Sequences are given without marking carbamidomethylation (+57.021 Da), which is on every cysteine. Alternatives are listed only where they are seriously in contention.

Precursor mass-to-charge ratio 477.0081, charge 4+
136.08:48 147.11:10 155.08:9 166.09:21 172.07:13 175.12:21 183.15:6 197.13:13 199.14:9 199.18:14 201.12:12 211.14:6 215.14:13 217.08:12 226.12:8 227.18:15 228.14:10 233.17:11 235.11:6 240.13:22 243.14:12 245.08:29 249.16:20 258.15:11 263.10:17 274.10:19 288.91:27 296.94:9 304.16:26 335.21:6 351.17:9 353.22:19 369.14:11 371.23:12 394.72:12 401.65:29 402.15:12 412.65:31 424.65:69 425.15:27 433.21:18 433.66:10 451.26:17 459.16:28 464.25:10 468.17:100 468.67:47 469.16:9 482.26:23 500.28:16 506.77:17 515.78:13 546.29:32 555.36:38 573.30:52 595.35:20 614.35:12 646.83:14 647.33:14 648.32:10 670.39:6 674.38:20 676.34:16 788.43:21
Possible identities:
1) EKIEIFDELNKLEER: near certain, 99%
Modifications: none; Elemental formula: C84H137N21O29; Precursor error: +7.4 ppm; Bond coverage: 13 of 14; Precursor neutral mass: 1904.003 Da; Order taken from the database: E1-K2
Assigned peaks:
y1 175.12
b2-H2O 240.13
b2 258.15
y2 304.16
b3-H2O 353.22
b3 371.23
y6 2+ 394.72
y3 433.21
y7 2+ 451.26
b4-H2O 482.26
b4 500.28
y8-H2O 2+ 506.77
y8 2+ 515.78
y4 546.29
y9 2+ 573.30
b5-H2O 595.35
y10 2+ 646.83
y10 2+ iso1 647.33
y5 674.38
y6 788.43

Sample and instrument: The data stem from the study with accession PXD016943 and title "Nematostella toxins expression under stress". The sample originates from Nematostella vectensis. The proteins were cleaved with trypsin. MS2 spectra: HCD, acquired on Q Exactive.